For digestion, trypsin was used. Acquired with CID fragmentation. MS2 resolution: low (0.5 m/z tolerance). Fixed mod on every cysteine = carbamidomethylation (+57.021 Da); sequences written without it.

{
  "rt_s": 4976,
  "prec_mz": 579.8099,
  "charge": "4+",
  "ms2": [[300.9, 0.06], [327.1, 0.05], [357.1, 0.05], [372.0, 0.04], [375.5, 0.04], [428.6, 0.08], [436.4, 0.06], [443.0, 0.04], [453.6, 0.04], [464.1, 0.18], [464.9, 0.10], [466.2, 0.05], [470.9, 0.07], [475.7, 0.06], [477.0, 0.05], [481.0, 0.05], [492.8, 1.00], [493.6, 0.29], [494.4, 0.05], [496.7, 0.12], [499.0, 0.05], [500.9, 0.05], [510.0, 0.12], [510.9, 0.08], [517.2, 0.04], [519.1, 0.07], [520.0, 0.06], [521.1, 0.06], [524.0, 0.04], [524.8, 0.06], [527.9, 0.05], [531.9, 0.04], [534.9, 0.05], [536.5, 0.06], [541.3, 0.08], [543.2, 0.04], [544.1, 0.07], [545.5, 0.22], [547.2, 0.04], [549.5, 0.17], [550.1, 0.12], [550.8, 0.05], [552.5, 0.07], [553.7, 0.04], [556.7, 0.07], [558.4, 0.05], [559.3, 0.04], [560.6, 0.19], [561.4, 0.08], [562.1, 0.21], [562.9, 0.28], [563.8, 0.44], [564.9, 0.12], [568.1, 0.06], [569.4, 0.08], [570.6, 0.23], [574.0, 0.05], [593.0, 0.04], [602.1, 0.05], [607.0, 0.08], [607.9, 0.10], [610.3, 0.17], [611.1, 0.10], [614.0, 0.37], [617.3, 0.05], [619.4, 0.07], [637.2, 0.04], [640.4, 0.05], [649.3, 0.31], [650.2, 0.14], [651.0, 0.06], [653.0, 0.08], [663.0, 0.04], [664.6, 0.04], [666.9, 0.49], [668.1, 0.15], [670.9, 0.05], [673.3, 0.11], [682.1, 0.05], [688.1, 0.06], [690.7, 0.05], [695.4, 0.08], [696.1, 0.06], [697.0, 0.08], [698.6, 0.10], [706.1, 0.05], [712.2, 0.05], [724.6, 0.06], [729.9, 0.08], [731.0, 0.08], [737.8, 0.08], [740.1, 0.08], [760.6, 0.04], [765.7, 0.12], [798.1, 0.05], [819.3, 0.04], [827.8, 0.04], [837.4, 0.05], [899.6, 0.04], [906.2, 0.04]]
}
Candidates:
1. GIGHAIVEELAELGAIVHTCAR	secure
Modified residues: only the fixed ones | Bonds covered: 5 of 21 | Precursor neutral mass: 2315.210 Da | Order not fixed by the main ion series: G1-L10, A15-R22
Fragment matches: y(9)++ = 492.8, y(10)++ or b(6) = 549.5, b(12)++ = 610.3, y(11)++ = 614.0, y(12)++ = 649.3, b(13)++ = 666.9, b(14)++ = 695.4